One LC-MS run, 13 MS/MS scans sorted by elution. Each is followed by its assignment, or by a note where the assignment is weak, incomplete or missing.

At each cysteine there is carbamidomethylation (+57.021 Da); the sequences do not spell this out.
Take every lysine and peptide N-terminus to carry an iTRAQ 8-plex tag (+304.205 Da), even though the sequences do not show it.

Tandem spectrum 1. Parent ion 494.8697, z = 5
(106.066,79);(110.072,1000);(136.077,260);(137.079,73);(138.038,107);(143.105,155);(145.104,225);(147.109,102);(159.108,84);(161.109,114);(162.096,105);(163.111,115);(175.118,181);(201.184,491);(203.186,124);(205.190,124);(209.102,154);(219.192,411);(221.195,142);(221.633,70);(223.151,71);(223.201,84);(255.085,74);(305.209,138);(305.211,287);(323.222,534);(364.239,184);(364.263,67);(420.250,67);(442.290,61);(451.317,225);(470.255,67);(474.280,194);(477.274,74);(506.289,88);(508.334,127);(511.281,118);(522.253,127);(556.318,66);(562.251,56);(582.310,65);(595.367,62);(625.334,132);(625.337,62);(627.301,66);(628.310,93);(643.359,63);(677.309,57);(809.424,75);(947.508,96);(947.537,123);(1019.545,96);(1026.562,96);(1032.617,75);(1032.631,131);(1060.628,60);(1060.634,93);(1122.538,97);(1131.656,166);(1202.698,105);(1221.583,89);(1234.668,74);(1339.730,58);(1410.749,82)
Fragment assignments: nothing assigned
Putative peptide: unknown

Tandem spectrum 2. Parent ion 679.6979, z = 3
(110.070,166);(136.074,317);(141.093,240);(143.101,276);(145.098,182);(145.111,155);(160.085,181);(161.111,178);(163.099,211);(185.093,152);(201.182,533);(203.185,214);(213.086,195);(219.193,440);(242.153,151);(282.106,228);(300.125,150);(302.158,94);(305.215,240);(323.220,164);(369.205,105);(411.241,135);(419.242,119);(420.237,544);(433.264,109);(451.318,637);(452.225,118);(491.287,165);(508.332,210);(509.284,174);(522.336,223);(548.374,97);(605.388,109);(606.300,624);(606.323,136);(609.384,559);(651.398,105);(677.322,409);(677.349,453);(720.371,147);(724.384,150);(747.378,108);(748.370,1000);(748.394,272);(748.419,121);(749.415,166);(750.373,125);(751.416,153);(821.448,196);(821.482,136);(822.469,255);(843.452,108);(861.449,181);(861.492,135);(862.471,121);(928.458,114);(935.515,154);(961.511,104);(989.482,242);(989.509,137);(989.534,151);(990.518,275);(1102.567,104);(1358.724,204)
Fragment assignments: y4²⁺ = 411.241, y1 = 451.318, y4 = 821.482, b5-NH3 = 843.452, y5 = 935.515, a6 = 961.511, b6 = 989.509, y9-H2O = 1358.724
Putative peptide: LENAQELNPSWK (confidence 0.40) / something unlisted (confidence 0.60)

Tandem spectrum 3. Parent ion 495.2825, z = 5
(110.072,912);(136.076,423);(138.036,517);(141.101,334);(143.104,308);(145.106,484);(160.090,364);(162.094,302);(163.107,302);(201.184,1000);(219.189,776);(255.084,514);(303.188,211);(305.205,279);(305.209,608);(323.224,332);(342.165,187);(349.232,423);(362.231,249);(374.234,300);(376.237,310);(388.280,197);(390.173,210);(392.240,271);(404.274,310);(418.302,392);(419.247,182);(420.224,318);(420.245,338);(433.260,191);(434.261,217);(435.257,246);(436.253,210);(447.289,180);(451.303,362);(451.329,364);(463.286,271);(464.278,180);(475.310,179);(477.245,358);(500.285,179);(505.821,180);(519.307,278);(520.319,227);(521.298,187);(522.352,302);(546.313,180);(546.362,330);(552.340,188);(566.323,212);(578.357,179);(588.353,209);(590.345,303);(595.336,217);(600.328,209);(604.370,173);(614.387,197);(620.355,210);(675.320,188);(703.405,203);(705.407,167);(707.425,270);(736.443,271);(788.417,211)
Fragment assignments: nothing assigned
Putative peptide: unidentified

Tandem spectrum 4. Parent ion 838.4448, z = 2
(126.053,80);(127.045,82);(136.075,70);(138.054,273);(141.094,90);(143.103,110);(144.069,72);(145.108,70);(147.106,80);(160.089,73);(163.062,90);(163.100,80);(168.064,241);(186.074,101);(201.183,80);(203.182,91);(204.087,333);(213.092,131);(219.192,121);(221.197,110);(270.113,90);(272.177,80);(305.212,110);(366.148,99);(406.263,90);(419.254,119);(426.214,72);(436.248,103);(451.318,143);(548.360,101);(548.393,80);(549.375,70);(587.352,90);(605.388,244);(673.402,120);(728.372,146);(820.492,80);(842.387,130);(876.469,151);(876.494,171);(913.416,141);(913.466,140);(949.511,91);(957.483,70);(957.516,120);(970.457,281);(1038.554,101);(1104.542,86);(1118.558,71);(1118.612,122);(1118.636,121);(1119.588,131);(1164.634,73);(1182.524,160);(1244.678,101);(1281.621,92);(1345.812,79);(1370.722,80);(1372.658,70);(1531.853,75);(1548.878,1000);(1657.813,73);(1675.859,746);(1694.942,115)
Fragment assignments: nothing assigned
Putative peptide: none found

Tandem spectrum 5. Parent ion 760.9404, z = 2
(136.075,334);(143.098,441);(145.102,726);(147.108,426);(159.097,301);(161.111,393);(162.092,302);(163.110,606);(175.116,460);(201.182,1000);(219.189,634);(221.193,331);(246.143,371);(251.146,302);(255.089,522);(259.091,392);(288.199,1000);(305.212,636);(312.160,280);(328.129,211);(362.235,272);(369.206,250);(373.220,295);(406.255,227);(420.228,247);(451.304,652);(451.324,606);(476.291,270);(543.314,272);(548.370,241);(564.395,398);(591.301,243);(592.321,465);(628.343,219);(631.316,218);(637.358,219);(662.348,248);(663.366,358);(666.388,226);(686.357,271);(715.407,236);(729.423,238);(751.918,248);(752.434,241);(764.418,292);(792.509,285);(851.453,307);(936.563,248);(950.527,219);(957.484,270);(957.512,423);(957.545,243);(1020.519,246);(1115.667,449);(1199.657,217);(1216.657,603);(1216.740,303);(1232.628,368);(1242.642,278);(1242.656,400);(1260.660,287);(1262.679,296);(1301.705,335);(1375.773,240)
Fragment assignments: tag ion = 305.212, b1 = 406.255, y1 = 451.324, b2 = 543.314, y2 = 564.395, prec-NH3²⁺ = 752.434, y4 = 792.509, b5 = 957.512, y6 = 1115.667
Putative peptide: THWLDLK (confidence 0.55) / something unlisted (confidence 0.45)

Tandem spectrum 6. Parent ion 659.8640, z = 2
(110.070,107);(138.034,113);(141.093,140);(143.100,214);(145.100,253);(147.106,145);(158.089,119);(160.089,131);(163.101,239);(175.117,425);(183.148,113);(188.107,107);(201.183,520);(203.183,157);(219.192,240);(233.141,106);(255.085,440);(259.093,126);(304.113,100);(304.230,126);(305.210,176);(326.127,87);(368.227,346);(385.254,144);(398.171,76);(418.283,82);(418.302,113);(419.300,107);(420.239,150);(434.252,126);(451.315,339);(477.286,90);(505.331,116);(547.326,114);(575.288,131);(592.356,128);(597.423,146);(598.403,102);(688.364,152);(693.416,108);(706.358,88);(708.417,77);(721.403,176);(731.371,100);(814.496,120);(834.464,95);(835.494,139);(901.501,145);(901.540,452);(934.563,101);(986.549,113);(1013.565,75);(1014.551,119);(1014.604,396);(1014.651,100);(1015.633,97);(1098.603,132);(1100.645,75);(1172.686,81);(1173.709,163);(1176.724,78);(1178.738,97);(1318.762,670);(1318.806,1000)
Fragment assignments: nothing assigned
Putative peptide: unknown

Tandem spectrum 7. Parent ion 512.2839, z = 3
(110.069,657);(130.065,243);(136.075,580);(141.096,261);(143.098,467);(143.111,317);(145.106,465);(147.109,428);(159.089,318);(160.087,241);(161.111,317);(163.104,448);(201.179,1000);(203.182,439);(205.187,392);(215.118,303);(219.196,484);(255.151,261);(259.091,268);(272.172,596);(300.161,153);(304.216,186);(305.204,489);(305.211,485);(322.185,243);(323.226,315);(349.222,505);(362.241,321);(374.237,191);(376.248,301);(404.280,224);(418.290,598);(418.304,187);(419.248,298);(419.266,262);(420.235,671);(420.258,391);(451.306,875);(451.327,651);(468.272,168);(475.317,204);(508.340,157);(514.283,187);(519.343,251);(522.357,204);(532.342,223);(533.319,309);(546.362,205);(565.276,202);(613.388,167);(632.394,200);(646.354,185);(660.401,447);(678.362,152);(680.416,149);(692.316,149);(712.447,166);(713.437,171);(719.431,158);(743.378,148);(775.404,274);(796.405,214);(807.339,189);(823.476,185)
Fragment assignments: y2 = 322.185, b1 = 362.241, b2 = 475.317, b3 = 532.342, y4 = 565.276, y5 = 678.362, y6 = 775.404
Putative peptide: GLGNNPLQDFR (confidence 0.70) / something unlisted (confidence 0.30)

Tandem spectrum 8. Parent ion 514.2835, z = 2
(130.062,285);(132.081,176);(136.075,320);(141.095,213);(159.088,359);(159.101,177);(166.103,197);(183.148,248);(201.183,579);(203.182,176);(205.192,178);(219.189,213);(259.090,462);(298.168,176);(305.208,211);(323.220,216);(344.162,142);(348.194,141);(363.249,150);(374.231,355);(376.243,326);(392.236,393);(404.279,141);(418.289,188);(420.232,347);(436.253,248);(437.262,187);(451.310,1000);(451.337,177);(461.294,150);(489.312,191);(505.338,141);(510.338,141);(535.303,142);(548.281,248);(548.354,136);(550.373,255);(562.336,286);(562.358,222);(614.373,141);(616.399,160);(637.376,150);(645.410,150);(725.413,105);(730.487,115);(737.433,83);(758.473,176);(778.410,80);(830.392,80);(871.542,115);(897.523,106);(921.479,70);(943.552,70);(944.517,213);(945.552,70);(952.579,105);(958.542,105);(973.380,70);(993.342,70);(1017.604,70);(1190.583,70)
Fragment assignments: nothing assigned
Putative peptide: unknown

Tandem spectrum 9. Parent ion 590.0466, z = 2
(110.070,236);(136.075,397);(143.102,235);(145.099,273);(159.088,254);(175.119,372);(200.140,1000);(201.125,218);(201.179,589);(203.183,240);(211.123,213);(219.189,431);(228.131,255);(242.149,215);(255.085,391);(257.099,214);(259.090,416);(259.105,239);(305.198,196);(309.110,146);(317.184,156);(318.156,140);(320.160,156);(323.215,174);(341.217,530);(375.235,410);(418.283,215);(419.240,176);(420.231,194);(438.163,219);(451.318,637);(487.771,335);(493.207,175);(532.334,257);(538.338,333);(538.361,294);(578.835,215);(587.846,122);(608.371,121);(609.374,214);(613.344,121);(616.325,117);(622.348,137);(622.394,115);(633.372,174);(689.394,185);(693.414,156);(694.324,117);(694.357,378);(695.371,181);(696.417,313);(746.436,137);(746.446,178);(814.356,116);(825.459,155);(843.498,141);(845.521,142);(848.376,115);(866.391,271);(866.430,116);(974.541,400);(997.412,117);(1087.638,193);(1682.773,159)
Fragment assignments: nothing assigned
Putative peptide: no confident match

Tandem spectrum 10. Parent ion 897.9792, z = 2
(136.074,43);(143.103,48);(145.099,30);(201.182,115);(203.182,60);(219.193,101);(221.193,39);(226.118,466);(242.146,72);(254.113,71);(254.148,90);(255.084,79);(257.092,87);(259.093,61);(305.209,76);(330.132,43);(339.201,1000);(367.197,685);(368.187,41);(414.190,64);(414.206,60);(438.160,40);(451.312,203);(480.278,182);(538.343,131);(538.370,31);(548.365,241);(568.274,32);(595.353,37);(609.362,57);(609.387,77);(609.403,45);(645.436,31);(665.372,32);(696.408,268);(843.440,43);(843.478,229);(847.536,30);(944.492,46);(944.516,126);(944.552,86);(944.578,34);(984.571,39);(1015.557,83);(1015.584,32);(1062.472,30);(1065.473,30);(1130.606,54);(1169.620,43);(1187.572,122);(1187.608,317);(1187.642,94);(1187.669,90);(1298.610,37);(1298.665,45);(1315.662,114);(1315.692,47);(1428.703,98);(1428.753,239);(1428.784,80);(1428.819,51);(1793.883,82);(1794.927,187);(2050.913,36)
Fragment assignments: nothing assigned
Putative peptide: unknown

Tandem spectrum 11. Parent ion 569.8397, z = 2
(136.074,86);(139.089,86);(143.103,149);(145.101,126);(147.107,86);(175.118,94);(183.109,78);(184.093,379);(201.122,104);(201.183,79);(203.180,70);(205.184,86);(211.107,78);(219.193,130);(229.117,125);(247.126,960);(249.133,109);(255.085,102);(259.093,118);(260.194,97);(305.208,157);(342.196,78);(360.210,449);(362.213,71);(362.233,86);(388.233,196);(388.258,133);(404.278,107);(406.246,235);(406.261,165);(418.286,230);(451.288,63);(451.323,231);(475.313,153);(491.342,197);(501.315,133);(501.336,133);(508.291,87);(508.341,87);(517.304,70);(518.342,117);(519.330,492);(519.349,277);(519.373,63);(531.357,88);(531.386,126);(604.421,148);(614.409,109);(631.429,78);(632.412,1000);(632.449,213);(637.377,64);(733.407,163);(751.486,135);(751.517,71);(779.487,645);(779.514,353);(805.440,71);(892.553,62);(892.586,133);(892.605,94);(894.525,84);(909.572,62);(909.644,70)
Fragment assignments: y1 = 175.118, y3 = 388.233, b1 = 406.261, y4 = 501.315, y6 = 733.407
Putative peptide: TTMLNVR (confidence 0.55) / something unlisted (confidence 0.45)

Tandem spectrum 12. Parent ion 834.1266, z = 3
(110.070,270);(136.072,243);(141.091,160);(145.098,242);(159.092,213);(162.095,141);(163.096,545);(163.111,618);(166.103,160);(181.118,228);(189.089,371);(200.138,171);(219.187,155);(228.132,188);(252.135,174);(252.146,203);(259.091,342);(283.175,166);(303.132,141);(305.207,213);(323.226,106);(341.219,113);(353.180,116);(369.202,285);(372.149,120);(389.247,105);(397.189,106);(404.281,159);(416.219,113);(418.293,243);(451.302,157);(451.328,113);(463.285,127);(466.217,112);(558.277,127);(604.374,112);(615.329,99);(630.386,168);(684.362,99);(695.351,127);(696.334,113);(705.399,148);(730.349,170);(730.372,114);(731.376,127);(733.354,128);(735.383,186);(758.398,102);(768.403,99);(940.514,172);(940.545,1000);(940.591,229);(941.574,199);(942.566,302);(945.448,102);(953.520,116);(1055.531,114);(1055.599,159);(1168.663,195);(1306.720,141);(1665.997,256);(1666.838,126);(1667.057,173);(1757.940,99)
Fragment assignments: b3 = 730.372
Putative peptide: FYDPQAGEVLIDGINLK (confidence 0.40) / something unlisted (confidence 0.60)

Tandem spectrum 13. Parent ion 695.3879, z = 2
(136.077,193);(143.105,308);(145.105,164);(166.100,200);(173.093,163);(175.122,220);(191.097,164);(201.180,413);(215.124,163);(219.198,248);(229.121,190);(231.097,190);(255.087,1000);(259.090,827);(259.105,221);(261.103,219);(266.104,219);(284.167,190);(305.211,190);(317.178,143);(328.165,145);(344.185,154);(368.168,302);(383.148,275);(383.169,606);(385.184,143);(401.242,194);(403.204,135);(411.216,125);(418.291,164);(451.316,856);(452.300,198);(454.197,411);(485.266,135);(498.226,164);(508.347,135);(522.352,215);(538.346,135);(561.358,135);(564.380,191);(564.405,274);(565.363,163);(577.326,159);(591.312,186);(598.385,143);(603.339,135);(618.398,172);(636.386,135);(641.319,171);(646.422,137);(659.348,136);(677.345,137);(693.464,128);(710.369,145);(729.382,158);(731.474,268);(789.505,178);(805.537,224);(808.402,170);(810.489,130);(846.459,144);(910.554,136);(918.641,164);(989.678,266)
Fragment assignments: nothing assigned
Putative peptide: no peptide assigned

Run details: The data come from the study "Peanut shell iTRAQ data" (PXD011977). Sample organism: Arachis hypogaea. Proteolysis was carried out with trypsin. These spectra were measured on TripleTOF 5600.